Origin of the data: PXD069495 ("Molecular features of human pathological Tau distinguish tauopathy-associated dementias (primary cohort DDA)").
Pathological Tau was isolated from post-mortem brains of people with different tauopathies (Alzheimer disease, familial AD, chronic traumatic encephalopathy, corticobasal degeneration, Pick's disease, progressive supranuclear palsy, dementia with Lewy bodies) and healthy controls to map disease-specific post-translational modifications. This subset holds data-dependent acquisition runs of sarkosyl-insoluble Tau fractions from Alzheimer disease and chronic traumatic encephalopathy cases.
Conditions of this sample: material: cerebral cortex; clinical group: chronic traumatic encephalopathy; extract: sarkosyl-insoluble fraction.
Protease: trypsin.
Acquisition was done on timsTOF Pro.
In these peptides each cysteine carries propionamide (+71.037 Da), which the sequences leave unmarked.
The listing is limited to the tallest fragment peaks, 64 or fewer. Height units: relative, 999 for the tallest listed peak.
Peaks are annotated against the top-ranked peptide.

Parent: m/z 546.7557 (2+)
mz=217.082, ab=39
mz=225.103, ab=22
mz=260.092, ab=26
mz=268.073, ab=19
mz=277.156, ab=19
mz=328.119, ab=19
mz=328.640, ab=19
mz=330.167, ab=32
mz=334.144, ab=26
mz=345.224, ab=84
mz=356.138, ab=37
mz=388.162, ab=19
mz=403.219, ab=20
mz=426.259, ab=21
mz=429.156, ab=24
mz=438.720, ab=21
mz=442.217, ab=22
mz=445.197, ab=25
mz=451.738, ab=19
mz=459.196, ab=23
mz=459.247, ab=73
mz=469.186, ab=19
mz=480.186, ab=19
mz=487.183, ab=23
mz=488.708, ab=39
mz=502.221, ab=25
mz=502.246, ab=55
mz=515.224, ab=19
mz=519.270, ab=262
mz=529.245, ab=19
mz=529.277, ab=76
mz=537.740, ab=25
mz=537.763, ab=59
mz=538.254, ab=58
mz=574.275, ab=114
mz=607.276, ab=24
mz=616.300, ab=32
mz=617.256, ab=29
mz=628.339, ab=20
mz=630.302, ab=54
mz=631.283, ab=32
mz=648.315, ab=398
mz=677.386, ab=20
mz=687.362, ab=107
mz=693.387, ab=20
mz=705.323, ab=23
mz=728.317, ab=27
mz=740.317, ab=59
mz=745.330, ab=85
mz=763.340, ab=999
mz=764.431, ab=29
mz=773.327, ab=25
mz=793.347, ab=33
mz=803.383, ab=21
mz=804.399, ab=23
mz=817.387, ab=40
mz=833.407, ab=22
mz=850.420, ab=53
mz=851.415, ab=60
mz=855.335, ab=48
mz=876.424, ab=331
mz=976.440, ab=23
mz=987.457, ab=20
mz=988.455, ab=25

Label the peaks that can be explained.
  217.08 b2
  330.17 b3
  345.22 y3
  438.72 y7++
  445.20 b4
  502.25 y4-NH3
  519.27 y4
  630.30 y5-H2O
  631.28 y5-NH3
  648.32 y5
  745.33 y6-H2O
  763.34 y6
  876.42 y7

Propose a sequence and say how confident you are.
DTLDECGLR (near certain)

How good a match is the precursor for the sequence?
Calculation gives m/z 546.7531, hence an error of +4.7 ppm.